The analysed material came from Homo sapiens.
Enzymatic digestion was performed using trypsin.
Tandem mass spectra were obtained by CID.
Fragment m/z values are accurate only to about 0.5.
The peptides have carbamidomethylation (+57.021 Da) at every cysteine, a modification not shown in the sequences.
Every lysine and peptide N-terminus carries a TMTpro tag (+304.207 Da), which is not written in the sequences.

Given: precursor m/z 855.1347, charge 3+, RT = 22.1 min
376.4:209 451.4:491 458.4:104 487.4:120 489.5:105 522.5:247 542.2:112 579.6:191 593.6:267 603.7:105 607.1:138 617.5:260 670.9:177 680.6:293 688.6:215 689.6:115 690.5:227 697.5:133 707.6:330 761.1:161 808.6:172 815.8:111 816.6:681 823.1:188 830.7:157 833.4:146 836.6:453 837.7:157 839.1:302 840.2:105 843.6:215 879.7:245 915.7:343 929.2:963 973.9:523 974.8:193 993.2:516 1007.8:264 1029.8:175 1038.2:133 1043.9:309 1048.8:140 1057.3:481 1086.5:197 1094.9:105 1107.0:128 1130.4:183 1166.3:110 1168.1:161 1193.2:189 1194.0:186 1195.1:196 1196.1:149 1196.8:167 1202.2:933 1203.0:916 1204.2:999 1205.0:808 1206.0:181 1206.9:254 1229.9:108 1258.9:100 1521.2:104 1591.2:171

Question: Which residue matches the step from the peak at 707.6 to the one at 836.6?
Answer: The spacing comes out at 129.0. That corresponds to glutamate (E), residue mass 129.0.

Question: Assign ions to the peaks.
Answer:
451.4  y1 +K
579.6  y2 +Q
707.6  y3 +Q
836.6  y4 +E
487.4  y5²⁺ +H
1229.9  y7 +QQ
761.1  y9²⁺ +YQ
1038.2  y14²⁺
1094.9  y15²⁺ +L
376.4  b1 +A
489.5  b2 +L
617.5  b3 +Q
688.6  b4 +A
816.6  b5 +Q
915.7  b6 +V
1043.9  b7 +Q
1206.9  b8 +Y
929.2  b13²⁺
993.2  b14²⁺ +Q
1057.3  b15²⁺ +Q
973.9  y13²⁺ or y5
837.7  y4 iso1

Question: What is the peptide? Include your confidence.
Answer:
  ALQAQVQYQQQHEQQK 0.99

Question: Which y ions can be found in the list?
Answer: y1, y2, y3, y4, y5, y7, y9, y14 and y15.

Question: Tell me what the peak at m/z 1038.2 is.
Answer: The ion y14²⁺ accounts for m/z 1038.2: the last 14 residues (QAQVQYQQQHEQQK), charge 2+.